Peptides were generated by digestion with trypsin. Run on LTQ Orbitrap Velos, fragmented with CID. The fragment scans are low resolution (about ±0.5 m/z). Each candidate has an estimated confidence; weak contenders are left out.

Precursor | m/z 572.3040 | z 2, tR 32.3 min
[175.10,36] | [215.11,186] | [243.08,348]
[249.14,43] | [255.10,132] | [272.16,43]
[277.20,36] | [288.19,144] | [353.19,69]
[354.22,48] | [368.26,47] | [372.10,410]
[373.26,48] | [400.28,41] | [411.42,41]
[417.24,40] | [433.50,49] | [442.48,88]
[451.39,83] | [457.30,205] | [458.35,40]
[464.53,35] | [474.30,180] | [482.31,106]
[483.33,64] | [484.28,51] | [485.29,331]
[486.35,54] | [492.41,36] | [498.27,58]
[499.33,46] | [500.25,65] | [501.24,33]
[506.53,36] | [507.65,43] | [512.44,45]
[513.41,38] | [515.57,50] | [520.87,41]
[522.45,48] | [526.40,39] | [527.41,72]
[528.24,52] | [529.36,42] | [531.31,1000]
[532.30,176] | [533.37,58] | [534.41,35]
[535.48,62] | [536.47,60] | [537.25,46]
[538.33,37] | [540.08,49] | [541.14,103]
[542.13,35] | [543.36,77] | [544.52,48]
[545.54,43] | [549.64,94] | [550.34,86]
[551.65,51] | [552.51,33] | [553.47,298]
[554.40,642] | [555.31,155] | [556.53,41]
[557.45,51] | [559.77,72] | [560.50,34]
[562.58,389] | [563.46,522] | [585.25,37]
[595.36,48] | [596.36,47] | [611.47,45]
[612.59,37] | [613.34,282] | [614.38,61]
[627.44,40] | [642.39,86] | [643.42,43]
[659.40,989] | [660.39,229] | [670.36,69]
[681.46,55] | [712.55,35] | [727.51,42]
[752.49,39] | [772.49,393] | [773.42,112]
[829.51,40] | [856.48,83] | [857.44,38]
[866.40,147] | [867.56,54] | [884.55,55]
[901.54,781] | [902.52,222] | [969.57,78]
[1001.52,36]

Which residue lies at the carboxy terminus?
Arginine, written R.

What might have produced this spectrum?
LEEIQGGEIR 99%

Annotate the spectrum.
531.31 y5
659.40 y6
901.54 y8
563.46 p-H2O^2+
372.10 b3
772.49 y7
243.08 b2
485.29 b4
613.34 b5
660.39 y6 iso1
902.52 y8 iso1
457.30 a4 or y4-NH3
215.11 a2
474.30 y4
532.30 y5 iso1
288.19 y2
773.42 y7 iso1
442.48 y8-H2O^2+
642.39 y6-NH3 or a6
451.39 y8^2+
856.48 b8
969.57 b9
670.36 b6
614.38 b5 iso1
486.35 b4 iso1
373.26 b3 iso1
595.36 b5-H2O
400.28 y3-NH3
417.24 y3
857.44 b8 iso1
175.10 y1

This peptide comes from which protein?
ATP-binding cassette domain-containing protein (FQA18_05980, A0A6C0UVA0), residues 52 to 61; it is shared, with other genes numbering 1.

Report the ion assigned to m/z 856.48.
m/z 856.48 is b8: the first 8 residues (LEEIQGGE), charge 1+.

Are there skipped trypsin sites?
Missed sites: 0.